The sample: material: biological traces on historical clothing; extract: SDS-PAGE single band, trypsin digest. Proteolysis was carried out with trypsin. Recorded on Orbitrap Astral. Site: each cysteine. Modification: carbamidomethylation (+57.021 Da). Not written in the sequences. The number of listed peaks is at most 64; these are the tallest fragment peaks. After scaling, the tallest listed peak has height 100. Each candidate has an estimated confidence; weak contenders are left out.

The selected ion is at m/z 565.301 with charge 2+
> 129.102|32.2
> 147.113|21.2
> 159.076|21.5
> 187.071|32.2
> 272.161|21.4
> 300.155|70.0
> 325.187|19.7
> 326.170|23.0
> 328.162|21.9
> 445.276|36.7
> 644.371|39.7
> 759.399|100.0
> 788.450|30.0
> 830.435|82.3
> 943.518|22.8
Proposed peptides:
* ADLADAQAQVK - 90%
PTMs: none
Elemental formula: C47H80N14O18
Monoisotopic mass: 1128.5775 Da
Share of listed intensity explained: 87%
Cleavages seen: 6 of 10
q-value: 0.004
Order taken from the database: A1-D2, A6-Q7, A8-V10
Identified fragments:
> 129.102|32.2 y(1)-H2O
> 147.113|21.2 y(1)
> 159.076|21.5 a(2)
> 187.071|32.2 b(2)
> 272.161|21.4 a(3)
> 300.155|70.0 b(3)
> 325.187|19.7 ?
> 326.170|23.0 ?
> 328.162|21.9 QAQ internal
> 445.276|36.7 y(4)
> 644.371|39.7 y(6)
> 759.399|100.0 y(7)
> 788.450|30.0 ?
> 830.435|82.3 y(8)
> 943.518|22.8 y(9)